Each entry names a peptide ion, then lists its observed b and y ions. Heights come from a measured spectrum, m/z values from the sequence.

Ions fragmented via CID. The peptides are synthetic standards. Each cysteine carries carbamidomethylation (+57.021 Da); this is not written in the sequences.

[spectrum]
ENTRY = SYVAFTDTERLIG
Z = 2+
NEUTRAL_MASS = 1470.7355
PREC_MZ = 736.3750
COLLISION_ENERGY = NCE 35
Peak m/z | abundance [%] | ion
---: | ---: | ---:
302.207 | 2 | y3
350.171 | 2 | b3
421.208 | 2 | b4
458.309 | 3 | y4
568.277 | 3 | b5
585.775 | 39 | b10²⁺
587.351 | 3 | y5
611.327 | 3 | y11²⁺
642.317 | 81 | b11²⁺
669.324 | 5 | b6
688.399 | 3 | y6
692.859 | 13 | y12²⁺
698.859 | 100 | b12²⁺
784.351 | 1 | b7
803.426 | 2 | y7
885.399 | 1 | b8
904.473 | 5 | y8
1014.441 | 1 | b9
1051.542 | 3 | y9
1122.579 | 3 | y10
1170.543 | 6 | b10
1283.627 | 31 | b11

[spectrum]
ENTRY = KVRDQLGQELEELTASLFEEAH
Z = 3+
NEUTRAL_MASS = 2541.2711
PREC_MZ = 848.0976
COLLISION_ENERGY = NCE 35
Peak m/z | abundance [%] | ion
---: | ---: | ---:
356.156 | 4 | y3
370.724 | 2 | b6²⁺
384.272 | 1 | b3
399.235 | 1 | b7²⁺
463.264 | 3 | b8²⁺
485.199 | 9 | y4
499.299 | 10 | b4
527.786 | 9 | b9²⁺
584.328 | 17 | b10²⁺
623.801 | 3 | y11²⁺
627.357 | 4 | b5
632.267 | 41 | y5
648.849 | 31 | b11²⁺
688.322 | 1 | y12²⁺
713.370 | 48 | b12²⁺
740.441 | 11 | b6
744.864 | 2 | y13²⁺
745.352 | 24 | y6
769.912 | 100 | b13²⁺
797.463 | 8 | b7
809.386 | 3 | y14²⁺
820.436 | 83 | b14²⁺
832.384 | 63 | y7
855.955 | 7 | b15²⁺
873.415 | 2 | y15²⁺
899.471 | 34 | b16²⁺
901.926 | 2 | y16²⁺
903.421 | 54 | y8
925.521 | 7 | b8
956.013 | 50 | b17²⁺
958.468 | 2 | y17²⁺
1004.468 | 77 | y9
1022.497 | 7 | y18²⁺
1029.547 | 24 | b18²⁺
1054.564 | 6 | b9
1094.068 | 20 | b19²⁺
1117.552 | 24 | y10
1158.061 | 2 | y20²⁺
1158.589 | 24 | b20²⁺
1167.648 | 6 | b10
1194.108 | 44 | b21²⁺
1207.595 | 5 | y21²⁺
1246.595 | 15 | y11
1296.691 | 3 | b11
1375.638 | 9 | y12
1425.733 | 2 | b12
1488.722 | 3 | y13
1538.817 | 1 | b13

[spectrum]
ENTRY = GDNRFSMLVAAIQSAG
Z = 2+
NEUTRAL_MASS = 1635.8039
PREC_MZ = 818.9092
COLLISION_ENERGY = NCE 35
Peak m/z | abundance [%] | ion
---: | ---: | ---:
287.099 | 3 | b3
362.167 | 16 | y4
443.200 | 4 | b4
475.251 | 18 | y5
510.750 | 2 | b9²⁺
546.288 | 12 | y6
581.787 | 30 | b11²⁺
590.268 | 8 | b5
617.325 | 41 | y7
638.329 | 22 | b12²⁺
675.864 | 9 | y13²⁺
677.300 | 7 | b6
702.359 | 19 | b13²⁺
716.394 | 35 | y8
732.885 | 17 | y14²⁺
745.875 | 60 | b14²⁺
781.393 | 100 | b15²⁺
790.398 | 7 | y15²⁺
808.341 | 4 | b7
829.478 | 2 | y9
921.425 | 27 | b8
960.518 | 2 | y10
1020.493 | 83 | b9
1047.550 | 2 | y11
1091.530 | 30 | b10
1162.567 | 40 | b11
1275.651 | 45 | b12
1350.720 | 1 | y13
1403.710 | 4 | b13
1464.763 | 2 | y14

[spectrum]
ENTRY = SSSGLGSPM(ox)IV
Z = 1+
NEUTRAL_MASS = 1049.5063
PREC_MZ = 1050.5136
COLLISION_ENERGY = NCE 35
Peak m/z | abundance [%] | ion
---: | ---: | ---:
475.258 | 100 | y4
562.291 | 12 | y5
619.312 | 7 | y6
732.396 | 3 | y7
789.417 | 9 | y8
820.351 | 8 | b9
876.450 | 18 | y9
933.435 | 51 | b10
963.482 | 4 | y10

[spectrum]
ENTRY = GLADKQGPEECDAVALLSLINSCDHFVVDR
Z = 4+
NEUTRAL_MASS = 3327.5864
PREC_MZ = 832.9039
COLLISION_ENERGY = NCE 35
Peak m/z | abundance [%] | ion
---: | ---: | ---:
290.146 | 1 | y2
357.177 | 2 | b4
386.709 | 1 | y6²⁺
389.214 | 2 | y3
485.272 | 2 | b5
488.283 | 2 | y4
513.249 | 2 | b10²⁺
524.237 | 4 | y8²⁺
558.947 | 2 | y14³⁺
567.753 | 3 | y9²⁺
593.264 | 3 | b11²⁺
596.642 | 1 | y15³⁺
613.330 | 6 | b6
624.775 | 12 | y10²⁺
635.351 | 3 | y5
650.777 | 9 | b12²⁺
653.344 | 1 | y17³⁺
670.352 | 6 | b7
681.317 | 37 | y11²⁺
686.296 | 14 | b13²⁺
735.830 | 23 | b14²⁺
737.859 | 43 | y12²⁺
767.405 | 1 | b8
768.709 | 5 | y20³⁺
771.349 | 17 | b15²⁺
772.410 | 15 | y6
781.375 | 99 | y13²⁺
837.917 | 2 | y14²⁺
854.737 | 3 | y22³⁺
884.433 | 26 | b17²⁺
887.437 | 15 | y7
894.459 | 52 | y15²⁺
896.447 | 6 | b9
898.755 | 2 | b25³⁺
906.095 | 7 | y24³⁺
927.949 | 14 | b18²⁺
929.978 | 100 | y16²⁺
948.781 | 3 | y25³⁺
979.512 | 34 | y17²⁺
980.800 | 11 | b27³⁺
984.491 | 13 | b19²⁺
991.480 | 7 | y26³⁺
1015.030 | 16 | y18²⁺
1025.490 | 6 | b10
1029.822 | 22 | y27³⁺
1041.033 | 5 | b20²⁺
1047.468 | 7 | y8
1053.501 | 56 | y28³⁺
1072.544 | 16 | y19²⁺
1091.196 | 1 | y29³⁺
1098.054 | 2 | b21²⁺
1134.500 | 3 | y9
1141.570 | 3 | b22²⁺
1152.559 | 10 | y20²⁺
1185.521 | 1 | b11
1217.080 | 3 | y21²⁺
1248.543 | 3 | y10
1300.547 | 2 | b12
1371.584 | 1 | b13

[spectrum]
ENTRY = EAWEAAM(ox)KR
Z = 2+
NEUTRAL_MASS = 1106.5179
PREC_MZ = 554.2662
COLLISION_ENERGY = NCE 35
Peak m/z | abundance [%] | ion
---: | ---: | ---:
175.119 | 11 | y1
201.087 | 5 | b2
296.665 | 3 | y5²⁺
303.214 | 12 | y2
361.187 | 8 | y6²⁺
387.166 | 24 | b3
450.249 | 18 | y3
454.226 | 99 | y7²⁺
489.745 | 54 | y8²⁺
516.209 | 15 | b4
521.286 | 73 | y4
587.246 | 6 | b5
592.324 | 100 | y5
658.283 | 10 | b6
721.366 | 65 | y6
805.319 | 3 | b7
907.445 | 16 | y7
933.413 | 6 | b8

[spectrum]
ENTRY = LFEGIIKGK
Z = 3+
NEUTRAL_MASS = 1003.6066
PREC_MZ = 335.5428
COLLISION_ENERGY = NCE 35
Peak m/z | abundance [%] | ion
---: | ---: | ---:
147.113 | 1 | y1
204.134 | 2 | y2
223.160 | 1 | y4²⁺
261.160 | 15 | b2
308.213 | 6 | y6²⁺
372.734 | 49 | y7²⁺
445.313 | 6 | y4
446.269 | 100 | y8²⁺
447.224 | 47 | b4
560.308 | 1 | b5
615.419 | 5 | y6

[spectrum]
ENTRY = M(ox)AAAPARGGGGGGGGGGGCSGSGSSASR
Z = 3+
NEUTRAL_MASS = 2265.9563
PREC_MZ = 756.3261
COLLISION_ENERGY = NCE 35
Peak m/z | abundance [%] | ion
---: | ---: | ---:
219.080 | 3 | b2
262.151 | 3 | y2
290.117 | 6 | b3
333.188 | 2 | y3
361.154 | 7 | b4
420.220 | 2 | y4
507.252 | 2 | y5
535.220 | 1 | y12²⁺
564.274 | 8 | y6
571.262 | 1 | b15²⁺
592.241 | 3 | y14²⁺
599.773 | 2 | b16²⁺
620.752 | 3 | y15²⁺
628.283 | 3 | b17²⁺
649.263 | 2 | y16²⁺
651.306 | 4 | y7
656.794 | 3 | b18²⁺
677.774 | 2 | y17²⁺
685.345 | 2 | b7
706.284 | 1 | y18²⁺
708.327 | 8 | y8
736.810 | 8 | b19²⁺
780.326 | 3 | b20²⁺
791.817 | 1 | y21²⁺
795.359 | 8 | y9
799.388 | 2 | b9
808.836 | 3 | b21²⁺
852.352 | 5 | b22²⁺
869.867 | 3 | y22²⁺
880.863 | 1 | b23²⁺
924.379 | 3 | b24²⁺
953.912 | 100 | y24²⁺
955.390 | 20 | y10
967.895 | 1 | b25²⁺
989.431 | 60 | y25²⁺
1003.414 | 3 | b26²⁺
1012.411 | 3 | y11
1024.949 | 39 | y26²⁺
1027.474 | 2 | b13
1046.930 | 2 | b27²⁺
1060.468 | 5 | y27²⁺
1069.433 | 3 | y12
1084.495 | 2 | b14
1126.454 | 1 | y13
1141.517 | 1 | b15
1183.476 | 1 | y14
1198.538 | 1 | b16